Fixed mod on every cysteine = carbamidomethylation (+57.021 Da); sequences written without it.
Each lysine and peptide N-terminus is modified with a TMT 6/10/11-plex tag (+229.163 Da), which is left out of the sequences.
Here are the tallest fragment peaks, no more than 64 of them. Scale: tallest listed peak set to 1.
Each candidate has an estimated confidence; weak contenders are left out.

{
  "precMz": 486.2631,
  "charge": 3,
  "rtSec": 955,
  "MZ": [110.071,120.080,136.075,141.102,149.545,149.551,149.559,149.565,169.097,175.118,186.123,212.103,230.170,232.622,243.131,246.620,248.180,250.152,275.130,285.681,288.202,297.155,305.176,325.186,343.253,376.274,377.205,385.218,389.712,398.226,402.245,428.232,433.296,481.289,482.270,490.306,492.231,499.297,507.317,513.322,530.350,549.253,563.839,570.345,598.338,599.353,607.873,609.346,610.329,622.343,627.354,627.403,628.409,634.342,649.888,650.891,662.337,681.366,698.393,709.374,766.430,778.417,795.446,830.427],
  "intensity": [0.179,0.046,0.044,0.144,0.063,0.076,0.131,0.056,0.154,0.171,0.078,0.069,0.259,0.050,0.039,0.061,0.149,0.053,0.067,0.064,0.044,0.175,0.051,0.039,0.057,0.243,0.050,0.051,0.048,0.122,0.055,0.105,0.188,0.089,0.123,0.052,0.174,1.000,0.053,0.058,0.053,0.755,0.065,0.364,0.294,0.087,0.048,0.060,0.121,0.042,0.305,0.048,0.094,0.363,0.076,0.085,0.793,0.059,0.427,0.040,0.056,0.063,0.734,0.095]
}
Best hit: M[+15.9949]DGLPAQPNLR
Match confidence: secure, 99%
Mass error: -2.2 ppm
Matched intensity: 71%
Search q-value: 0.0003
Measured neutral mass: 1455.767 Da
Stretches of unproven order: none
Annotated peaks: y1 +R (175.118) | y2 +L (288.202) | y3 +N (402.245) | y4 +P (499.297) | y4++ (250.152) | y5 +Q (627.354) | y6 +A (698.393) | y7 +P (795.446) | y7++ (398.226) | b1 +M[+15.9949] (377.205) | b2 +D (492.231) | b3 +G (549.253) | b4 +L (662.337) | b6 +PA (830.427) | y3-NH3 (385.218) | y4-H2O (481.289) | y4-NH3 (482.270) | y5-NH3 (610.329) | y6-NH3 (681.366) | y7-NH3 (778.417) | y7-NH3++ (389.712) | b2-CH4SO (428.232) | b4-CH4SO (598.338) | b6-CH4SO (766.430) | a4 (634.342) | internal PA-CO (141.102) | internal PA (169.097) | internal PN (212.103) | internal PAQ (297.155) | internal PNL (325.186) | intact tag (230.170)

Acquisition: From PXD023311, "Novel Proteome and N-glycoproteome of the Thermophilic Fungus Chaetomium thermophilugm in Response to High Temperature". This sample is of Thermochaetoides thermophila origin. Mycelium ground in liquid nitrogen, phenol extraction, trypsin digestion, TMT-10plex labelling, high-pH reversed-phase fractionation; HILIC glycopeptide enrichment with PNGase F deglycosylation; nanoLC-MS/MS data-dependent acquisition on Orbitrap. Conditions of this sample: strain: CGMCC 3.17990; material: mycelium; medium: CCM medium; time: 3 days growth; temperature: 30, 50 and 55 °C mixed in one TMT set; fraction: 1. Proteins were digested with trypsin. Precursors were fragmented using HCD; instrument: Q Exactive Plus.